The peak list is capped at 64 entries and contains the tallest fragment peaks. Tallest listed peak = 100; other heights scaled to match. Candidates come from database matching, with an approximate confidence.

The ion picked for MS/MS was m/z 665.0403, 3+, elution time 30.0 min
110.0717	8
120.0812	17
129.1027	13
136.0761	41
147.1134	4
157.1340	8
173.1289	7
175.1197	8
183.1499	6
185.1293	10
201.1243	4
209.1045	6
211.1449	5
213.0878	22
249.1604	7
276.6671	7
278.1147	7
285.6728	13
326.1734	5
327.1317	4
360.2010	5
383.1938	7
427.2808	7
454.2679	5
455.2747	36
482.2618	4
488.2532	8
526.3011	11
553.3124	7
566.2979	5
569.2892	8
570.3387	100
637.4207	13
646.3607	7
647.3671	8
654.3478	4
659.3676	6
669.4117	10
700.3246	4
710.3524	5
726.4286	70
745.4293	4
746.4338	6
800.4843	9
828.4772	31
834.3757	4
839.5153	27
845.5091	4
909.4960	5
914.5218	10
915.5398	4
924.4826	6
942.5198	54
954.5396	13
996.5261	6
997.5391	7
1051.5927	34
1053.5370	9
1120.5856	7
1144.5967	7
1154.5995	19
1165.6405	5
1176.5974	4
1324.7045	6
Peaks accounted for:
136.0761 → imm. Y
175.1197 → y1
183.1499 → internal-IP-CO
211.1449 → internal-IP
213.0878 → internal-PD
276.6671 → b5²⁺
278.1147 → internal-YN
285.6728 → y5²⁺
326.1734 → internal-PDI
327.1317 → internal-NPD
360.2010 → y3
383.1938 → internal-PDIG
427.2808 → a4
455.2747 → b4
482.2618 → internal-PDIGV
488.2532 → internal-PLYN
526.3011 → y10²⁺
553.3124 → y5-NH3
569.2892 → b10-NH3²⁺
570.3387 → y5
654.3478 → b12-NH3²⁺
659.3676 → parent-NH3³⁺
669.4117 → y6
726.4286 → y7
800.4843 → a7
828.4772 → b7
839.5153 → y8
914.5218 → a8
942.5198 → b8
954.5396 → y9
1051.5927 → y10
1154.5995 → b10
1165.6405 → y11
1324.7045 → b12
Leading candidate: RQGIPLYNPDIGVPLGQR
Confidence in the match: high, 99%
Precursor mass error: +4.3 ppm; Explained intensity: 75%; Bond coverage: 11 of 17; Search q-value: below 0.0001; Protein's organism: Methanococcus maripaludis; Order taken from the database: R1-I4, L6-Y7, P14-L15, G16-Q17

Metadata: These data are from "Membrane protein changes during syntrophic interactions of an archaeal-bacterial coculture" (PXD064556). Species listed for the study: Nitratidesulfovibrio vulgaris str. Hildenborough and Methanococcus maripaludis S2. Sample details: material: whole cells; medium: CCMA medium, anaerobic, 37 °C; time: stationary phase. Proteolytic enzyme: trypsin. Spectra were recorded on Orbitrap Exploris 480 using HCD fragmentation.